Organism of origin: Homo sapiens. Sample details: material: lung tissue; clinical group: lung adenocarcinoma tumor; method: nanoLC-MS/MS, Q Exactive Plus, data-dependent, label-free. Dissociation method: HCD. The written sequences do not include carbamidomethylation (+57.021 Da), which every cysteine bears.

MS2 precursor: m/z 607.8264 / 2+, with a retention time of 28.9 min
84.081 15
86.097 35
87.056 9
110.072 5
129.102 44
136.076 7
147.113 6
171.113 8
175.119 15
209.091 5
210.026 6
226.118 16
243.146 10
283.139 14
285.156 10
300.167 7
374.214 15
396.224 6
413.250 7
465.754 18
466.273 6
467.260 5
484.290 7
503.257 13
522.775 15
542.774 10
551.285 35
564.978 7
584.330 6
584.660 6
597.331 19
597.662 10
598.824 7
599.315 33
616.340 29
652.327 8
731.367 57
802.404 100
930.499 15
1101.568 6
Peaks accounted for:
175.119 → y1
374.214 → y3
503.257 → y4
616.340 → y5
731.367 → y6
802.404 → y7
930.499 → y8
465.754 → y8(2+)
522.775 → y9(2+)
1101.568 → y10
551.285 → y10(2+)
171.113 → b2
285.156 → b3
413.250 → b4
484.290 → b5
599.315 → b6
542.774 → y10-17(2+)
396.224 → b4-17
466.273 → b5-18
467.260 → b5-17
598.824 → parent-18(2+)
243.146 → internal NK
300.167 → internal GNK
84.081 → immonium K-17
86.097 → immonium L/I
87.056 → immonium N
Likeliest peptide: IGNKADLEAQR
Posterior probability: 99%
Competing matches: none
Calculated mass: 1213.6415 Da
Mass error: -2.7 ppm
Matched intensity: 76%
Taxon: Homo sapiens